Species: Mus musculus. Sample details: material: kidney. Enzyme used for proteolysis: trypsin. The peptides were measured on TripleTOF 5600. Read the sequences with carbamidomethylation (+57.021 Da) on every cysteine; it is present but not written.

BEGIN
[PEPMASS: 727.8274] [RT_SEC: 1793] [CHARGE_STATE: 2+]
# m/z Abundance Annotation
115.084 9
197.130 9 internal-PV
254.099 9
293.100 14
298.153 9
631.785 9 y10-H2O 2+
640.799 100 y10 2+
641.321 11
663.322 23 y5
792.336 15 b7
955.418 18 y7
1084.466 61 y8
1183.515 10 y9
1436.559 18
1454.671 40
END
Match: SSPVEYECINEK 90%
Formula: C61H95N15O24S; Calculated monoisotopic mass: 1453.6395 Da; Share of listed intensity explained: 69%; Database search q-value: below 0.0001; Observed mass: 1453.640 Da; Residues the ladder does not order: Y6-E7, C8-K12